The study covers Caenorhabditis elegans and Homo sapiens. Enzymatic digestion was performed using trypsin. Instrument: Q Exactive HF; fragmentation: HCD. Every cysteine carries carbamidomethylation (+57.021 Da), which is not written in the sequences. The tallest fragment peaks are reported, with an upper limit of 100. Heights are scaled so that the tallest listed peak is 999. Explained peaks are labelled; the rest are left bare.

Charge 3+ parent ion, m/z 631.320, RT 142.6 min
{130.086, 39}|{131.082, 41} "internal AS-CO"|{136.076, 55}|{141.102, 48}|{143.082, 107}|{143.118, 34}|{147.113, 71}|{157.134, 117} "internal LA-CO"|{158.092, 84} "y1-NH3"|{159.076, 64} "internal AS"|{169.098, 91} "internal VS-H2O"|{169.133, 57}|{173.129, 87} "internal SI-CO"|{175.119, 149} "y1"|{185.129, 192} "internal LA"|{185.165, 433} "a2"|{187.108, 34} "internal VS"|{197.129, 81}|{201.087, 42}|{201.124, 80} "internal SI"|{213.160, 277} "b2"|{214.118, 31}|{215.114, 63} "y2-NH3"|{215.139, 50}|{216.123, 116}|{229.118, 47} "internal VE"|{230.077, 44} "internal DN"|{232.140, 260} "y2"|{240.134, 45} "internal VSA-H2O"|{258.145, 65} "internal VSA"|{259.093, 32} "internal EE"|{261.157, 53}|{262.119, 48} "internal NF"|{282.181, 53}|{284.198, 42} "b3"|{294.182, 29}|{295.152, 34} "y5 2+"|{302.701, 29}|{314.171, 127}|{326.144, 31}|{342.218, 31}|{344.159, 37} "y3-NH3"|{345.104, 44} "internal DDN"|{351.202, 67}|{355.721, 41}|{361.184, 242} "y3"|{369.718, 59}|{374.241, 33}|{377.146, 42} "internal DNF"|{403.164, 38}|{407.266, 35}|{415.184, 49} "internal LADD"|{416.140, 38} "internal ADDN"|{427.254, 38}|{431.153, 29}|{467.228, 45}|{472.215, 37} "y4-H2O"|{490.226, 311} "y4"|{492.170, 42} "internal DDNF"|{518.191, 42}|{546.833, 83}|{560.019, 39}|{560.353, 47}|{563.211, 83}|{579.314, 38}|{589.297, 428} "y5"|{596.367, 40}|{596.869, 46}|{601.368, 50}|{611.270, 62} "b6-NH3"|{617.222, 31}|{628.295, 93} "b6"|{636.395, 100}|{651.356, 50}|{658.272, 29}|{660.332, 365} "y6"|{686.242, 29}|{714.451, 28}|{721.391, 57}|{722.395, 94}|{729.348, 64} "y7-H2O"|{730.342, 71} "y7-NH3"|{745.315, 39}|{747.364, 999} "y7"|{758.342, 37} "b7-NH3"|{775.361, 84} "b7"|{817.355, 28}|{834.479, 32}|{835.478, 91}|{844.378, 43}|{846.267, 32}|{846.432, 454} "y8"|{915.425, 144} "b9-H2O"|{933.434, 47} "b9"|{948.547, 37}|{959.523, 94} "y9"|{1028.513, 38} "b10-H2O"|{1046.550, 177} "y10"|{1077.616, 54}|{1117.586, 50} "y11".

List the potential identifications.
VLADDNFASIVSAVEEGR
Assignment confidence: 0.99

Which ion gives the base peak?
m/z 747.364 is y7: the last 7 residues (SAVEEGR), charge 1+.

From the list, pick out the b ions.
b2, b3, b6, b7 and b9.